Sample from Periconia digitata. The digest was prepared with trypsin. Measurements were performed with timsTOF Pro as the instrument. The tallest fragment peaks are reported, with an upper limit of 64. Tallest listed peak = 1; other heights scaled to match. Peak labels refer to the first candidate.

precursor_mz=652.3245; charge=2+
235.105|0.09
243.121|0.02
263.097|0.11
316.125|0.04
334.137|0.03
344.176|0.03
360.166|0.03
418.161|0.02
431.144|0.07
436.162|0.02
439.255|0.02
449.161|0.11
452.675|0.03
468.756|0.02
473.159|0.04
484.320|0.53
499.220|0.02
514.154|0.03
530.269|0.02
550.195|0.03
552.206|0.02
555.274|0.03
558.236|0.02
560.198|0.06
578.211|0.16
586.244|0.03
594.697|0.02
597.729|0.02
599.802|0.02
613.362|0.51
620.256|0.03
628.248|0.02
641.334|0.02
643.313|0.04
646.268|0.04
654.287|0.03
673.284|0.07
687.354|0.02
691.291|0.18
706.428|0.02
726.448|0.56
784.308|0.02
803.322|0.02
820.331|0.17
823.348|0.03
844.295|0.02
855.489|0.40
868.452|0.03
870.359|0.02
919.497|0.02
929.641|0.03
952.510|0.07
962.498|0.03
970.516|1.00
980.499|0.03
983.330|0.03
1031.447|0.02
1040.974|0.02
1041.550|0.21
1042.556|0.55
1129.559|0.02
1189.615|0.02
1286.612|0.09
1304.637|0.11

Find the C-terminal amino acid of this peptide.
R, arginine.

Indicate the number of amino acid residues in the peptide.
11 residues long.

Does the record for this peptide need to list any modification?
None.

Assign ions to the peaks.
y4+ at 484.320 | y5+ +E at 613.362 | y6+ +L at 726.448 | y7+ +E at 855.489 | y8+ +D at 970.516 | y9+ +A at 1041.550 | b2+ +DF at 263.097 | b3+ +A at 334.137 | b4+ +D at 449.161 | b5+ +E at 578.211 | b6+ +L at 691.291 | b7+ +E at 820.331 | y8-H2O+ at 952.510 | b3-H2O+ at 316.125 | b5-H2O+ at 560.198 | b6-H2O+ at 673.284 | a2+ at 235.105 | precursor-H2O++ at 643.313 | int. EPLV at 439.255

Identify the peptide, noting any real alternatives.
DFADELEPLVR (0.99)

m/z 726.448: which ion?
The peak at m/z 726.448 belongs to y6+, i.e. the last 6 residues (LEPLVR), charge 1+.

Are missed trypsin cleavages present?
No missed sites.